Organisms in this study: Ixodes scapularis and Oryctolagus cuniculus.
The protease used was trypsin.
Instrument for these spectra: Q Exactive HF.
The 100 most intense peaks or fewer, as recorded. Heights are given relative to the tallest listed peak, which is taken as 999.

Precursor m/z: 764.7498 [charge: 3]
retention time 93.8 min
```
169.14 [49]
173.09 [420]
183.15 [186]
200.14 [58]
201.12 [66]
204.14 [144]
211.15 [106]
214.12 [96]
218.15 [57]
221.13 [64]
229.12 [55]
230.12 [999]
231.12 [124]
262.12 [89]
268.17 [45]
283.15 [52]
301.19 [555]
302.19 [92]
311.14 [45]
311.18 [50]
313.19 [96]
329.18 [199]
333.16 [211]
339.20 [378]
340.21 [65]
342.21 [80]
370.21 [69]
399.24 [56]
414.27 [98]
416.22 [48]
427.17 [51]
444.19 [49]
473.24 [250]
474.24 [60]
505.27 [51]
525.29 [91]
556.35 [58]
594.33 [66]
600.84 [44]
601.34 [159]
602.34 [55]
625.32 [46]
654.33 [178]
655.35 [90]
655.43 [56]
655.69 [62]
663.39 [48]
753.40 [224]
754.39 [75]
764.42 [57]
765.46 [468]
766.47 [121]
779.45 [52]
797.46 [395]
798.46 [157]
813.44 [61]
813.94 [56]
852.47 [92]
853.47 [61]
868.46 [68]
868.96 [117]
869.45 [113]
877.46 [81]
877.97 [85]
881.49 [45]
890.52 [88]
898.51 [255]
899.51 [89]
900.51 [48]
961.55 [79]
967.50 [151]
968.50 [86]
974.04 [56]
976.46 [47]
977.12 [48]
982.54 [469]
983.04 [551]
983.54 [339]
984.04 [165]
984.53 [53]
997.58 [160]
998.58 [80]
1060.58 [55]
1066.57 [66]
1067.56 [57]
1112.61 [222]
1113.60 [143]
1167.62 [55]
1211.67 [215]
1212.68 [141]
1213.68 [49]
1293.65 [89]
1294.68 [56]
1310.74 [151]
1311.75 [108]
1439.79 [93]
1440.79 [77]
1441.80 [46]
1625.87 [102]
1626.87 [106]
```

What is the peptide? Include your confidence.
{"TAGVPIQWEVVDVTPVKGPDGK": "99%"}

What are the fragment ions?
173.09 b2; 183.15 internal PI-CO; 201.12 internal VT; 204.14 y2; 211.15 internal PI; 229.12 internal EV; 230.12 b3; 231.12 b3 iso1; 301.19 a4; 302.19 a4 iso1; 311.18 b4-H2O; 329.18 b4; 339.20 internal PIQ; 340.21 internal PIQ iso1; 399.24 y8^2; 416.22 y4; 444.19 internal QWE; 473.24 y5; 474.24 y5 iso1; 525.29 internal PIQW; 601.34 y6; 602.34 y6 iso1; 654.33 internal PIQWE; 753.40 internal PIQWEV; 779.45 y8-H2O; 797.46 y8; 798.46 y8 iso1; 813.44 y15^2; 813.94 y15^2 iso1; 868.46 y16-H2O^2; 868.96 y16-NH3^2; 877.46 y16^2; 877.97 y16^2 iso1; 881.49 y9-NH3; 898.51 y9; 899.51 y9 iso1; 900.51 y9 iso2; 982.54 y18^2; 983.04 y18^2 iso1; 983.54 y18^2 iso2; 984.04 y18^2 iso3; 997.58 y10; 998.58 y10 iso1; 1060.58 y20^2; 1112.61 y11; 1113.60 y11 iso1; 1211.67 y12; 1212.68 y12 iso1; 1213.68 y12 iso2; 1310.74 y13; 1311.75 y13 iso1; 1439.79 y14; 1440.79 y14 iso1; 1441.80 y14 iso2; 1625.87 y15; 1626.87 y15 iso1